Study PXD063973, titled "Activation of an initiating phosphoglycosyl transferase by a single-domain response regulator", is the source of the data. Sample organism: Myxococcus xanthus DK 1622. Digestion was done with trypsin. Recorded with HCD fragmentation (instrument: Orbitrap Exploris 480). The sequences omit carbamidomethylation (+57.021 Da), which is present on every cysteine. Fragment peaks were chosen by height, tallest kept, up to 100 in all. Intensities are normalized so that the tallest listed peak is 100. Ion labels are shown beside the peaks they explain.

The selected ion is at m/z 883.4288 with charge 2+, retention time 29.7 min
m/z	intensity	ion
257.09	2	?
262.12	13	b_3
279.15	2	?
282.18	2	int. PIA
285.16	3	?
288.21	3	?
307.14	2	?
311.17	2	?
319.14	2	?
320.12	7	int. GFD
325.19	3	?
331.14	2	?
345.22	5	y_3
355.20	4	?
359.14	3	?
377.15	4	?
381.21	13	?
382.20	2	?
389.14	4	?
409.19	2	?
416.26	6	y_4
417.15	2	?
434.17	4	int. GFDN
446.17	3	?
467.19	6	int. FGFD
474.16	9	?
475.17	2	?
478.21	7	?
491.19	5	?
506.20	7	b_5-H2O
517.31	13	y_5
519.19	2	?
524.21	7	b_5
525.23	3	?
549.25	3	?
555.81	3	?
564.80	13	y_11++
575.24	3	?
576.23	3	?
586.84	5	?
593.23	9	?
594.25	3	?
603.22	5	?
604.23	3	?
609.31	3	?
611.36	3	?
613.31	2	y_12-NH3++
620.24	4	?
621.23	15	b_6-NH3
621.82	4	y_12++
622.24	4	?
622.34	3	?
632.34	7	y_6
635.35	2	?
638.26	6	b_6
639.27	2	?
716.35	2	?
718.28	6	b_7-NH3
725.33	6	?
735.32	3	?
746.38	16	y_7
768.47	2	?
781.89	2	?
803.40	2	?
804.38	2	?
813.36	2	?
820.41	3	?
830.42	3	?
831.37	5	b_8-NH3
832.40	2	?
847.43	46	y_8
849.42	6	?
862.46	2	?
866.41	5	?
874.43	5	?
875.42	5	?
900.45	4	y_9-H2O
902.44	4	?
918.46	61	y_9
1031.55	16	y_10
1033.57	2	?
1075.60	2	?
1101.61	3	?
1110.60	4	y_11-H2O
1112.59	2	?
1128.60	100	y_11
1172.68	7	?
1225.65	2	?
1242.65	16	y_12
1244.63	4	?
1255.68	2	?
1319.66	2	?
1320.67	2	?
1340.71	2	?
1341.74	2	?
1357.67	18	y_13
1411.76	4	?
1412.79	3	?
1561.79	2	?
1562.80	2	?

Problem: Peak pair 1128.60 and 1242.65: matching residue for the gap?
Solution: Difference 114.05, in line with asparagine (N) (residue mass 114.04).

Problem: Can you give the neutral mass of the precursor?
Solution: 1764.843 Da, i.e. (m/z − 1.00728) × 2.

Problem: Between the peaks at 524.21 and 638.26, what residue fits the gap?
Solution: A difference of 114.05 is observed; it matches asparagine (N), residue mass 114.04.

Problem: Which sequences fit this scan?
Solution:
  GFGFDNPIATNDTALGR	0.99

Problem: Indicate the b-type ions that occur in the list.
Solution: b3, b5 and b6.

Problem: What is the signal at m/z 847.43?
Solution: The signal at m/z 847.43 is annotated y_8: the last 8 residues (TNDTALGR), charge 1+.

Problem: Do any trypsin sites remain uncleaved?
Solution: Count: 0.

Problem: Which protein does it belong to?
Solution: OmpA domain protein (MXAN_2090, Q1DAK4), residues 576 to 592.